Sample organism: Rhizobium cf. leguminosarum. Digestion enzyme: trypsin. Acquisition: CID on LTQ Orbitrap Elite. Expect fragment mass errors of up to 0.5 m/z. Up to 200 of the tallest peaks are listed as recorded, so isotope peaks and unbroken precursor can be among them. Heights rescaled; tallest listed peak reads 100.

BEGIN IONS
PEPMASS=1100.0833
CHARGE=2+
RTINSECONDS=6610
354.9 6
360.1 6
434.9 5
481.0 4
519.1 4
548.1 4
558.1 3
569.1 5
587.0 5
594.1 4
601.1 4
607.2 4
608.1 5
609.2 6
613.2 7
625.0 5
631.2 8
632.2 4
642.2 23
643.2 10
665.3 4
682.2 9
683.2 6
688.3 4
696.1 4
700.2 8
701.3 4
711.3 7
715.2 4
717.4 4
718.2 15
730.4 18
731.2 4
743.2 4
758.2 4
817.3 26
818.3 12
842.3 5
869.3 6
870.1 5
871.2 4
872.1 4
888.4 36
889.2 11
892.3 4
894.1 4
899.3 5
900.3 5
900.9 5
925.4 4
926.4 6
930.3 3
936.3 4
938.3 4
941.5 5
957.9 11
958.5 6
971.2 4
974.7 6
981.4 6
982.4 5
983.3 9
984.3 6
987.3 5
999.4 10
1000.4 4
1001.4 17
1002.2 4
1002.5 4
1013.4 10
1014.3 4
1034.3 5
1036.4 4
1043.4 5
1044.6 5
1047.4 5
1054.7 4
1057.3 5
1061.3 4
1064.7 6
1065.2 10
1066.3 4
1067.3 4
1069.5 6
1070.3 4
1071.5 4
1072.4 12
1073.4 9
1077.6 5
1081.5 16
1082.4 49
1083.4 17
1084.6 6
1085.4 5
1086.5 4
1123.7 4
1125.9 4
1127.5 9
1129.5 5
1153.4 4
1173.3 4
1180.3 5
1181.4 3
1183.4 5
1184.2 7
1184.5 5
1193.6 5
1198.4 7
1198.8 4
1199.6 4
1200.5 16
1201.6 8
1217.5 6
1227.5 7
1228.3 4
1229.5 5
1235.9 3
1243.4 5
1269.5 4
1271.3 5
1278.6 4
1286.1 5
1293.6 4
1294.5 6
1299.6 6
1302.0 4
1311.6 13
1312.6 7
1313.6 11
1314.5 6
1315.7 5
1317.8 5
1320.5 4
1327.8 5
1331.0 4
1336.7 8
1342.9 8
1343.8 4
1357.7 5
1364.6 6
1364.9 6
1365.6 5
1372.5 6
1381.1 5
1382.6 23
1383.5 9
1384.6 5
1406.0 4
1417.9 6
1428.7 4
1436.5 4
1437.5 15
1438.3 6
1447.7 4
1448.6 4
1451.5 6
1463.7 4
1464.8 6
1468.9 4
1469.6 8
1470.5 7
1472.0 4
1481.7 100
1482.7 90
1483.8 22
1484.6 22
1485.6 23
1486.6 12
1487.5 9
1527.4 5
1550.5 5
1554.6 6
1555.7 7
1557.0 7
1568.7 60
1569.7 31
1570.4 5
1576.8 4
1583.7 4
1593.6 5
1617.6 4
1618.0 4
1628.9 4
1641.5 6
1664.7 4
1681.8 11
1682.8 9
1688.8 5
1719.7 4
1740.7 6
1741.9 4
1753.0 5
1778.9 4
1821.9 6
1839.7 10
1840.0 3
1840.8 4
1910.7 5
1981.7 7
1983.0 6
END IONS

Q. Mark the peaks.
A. 360.1 [y4], 613.2 [b6-H2O], 631.2 [b6], 632.2 [b6 iso1], 700.2 [b7-H2O], 701.3 [b7-H2O iso1], 718.2 [b7], 730.4 [y8], 731.2 [y8 iso1], 817.3 [y9], 818.3 [y9 iso1], 888.4 [y10], 889.2 [y10 iso1], 981.4 [b10-H2O], 999.4 [b10], 1000.4 [b10 iso1], 1001.4 [y11], 1072.4 [y12], 1073.4 [y12 iso1], 1127.5 [b11], 1198.4 [b12], 1200.5 [y13], 1201.6 [y13 iso1], 1293.6 [b13-H2O], 1311.6 [b13], 1312.6 [b13 iso1], 1313.6 [y14], 1314.5 [y14 iso1], 1382.6 [b14], 1383.5 [b14 iso1], 1463.7 [y16-H2O], 1469.6 [b15], 1470.5 [b15 iso1], 1481.7 [y16], 1482.7 [y16 iso1], 1568.7 [y17], 1569.7 [y17 iso1], 1681.8 [y18], 1682.8 [y18 iso1], 1740.7 [b18], 1741.9 [b18 iso1], 1821.9 [b19-H2O]

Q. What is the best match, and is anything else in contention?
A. TMVDALSPALQALASGDVVAAAK (prob. 98%)

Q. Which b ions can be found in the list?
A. b6, b7, b10, b11, b12, b13, b14, b15 and b18.